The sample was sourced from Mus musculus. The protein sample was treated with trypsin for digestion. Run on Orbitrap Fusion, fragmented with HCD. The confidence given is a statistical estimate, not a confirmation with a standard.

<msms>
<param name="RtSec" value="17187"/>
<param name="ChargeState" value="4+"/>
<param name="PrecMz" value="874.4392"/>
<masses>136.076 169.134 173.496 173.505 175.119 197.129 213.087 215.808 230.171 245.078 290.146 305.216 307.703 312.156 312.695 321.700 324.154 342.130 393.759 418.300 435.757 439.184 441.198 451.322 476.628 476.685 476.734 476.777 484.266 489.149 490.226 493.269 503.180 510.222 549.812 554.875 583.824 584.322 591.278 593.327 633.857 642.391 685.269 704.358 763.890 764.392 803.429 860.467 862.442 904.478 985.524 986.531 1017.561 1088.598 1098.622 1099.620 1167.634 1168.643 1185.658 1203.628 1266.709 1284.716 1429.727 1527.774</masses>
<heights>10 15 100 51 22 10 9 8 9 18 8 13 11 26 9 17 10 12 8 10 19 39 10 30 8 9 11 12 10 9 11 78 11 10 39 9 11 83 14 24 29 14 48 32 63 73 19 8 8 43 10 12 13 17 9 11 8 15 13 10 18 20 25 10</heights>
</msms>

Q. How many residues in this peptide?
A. Residues: 29.

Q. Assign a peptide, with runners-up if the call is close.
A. [+304.2071]-ISHLDDLSVPVDEEDPPEDALTVLTAEDR
Chance of being right: 0.99
Competing matches: -

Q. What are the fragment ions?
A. {"169.134": "internal VP-CO", "175.119": "y1+", "197.129": "internal VP", "213.087": "internal DP", "245.078": "internal DE", "290.146": "y2+", "305.216": "intact tag", "312.156": "internal PVD", "312.695": "b3-H2O++", "321.700": "b3++", "324.154": "internal PPE", "342.130": "internal EDP", "418.300": "b1+", "435.757": "b5++", "439.184": "internal EDPP", "441.198": "internal PVDE", "484.266": "b6-H2O++", "489.149": "internal DEED", "490.226": "y4+", "493.269": "b6++", "510.222": "internal PPEDA", "549.812": "b7++", "584.322": "b8-H2O++", "591.278": "y5+", "593.327": "b8++", "633.857": "b9-H2O++", "642.391": "b3+", "685.269": "internal PVDEED", "704.358": "y6+", "763.890": "y14++", "764.392": "y14++ M+1", "803.429": "y7+", "904.478": "y8+", "985.524": "b6+", "986.531": "b6+ M+1", "1017.561": "y9+", "1088.598": "y10+", "1098.622": "b7+", "1099.620": "b7+ M+1", "1167.634": "b8-H2O+", "1185.658": "b8+", "1203.628": "y11+", "1266.709": "b9-H2O+", "1284.716": "b9+", "1429.727": "y13+"}

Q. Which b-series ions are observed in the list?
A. b1, b3, b5, b6, b7, b8 and b9.

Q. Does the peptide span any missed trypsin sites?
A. No.

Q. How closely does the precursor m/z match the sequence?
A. m/z (calc) = 874.4391; error = +0.1 ppm.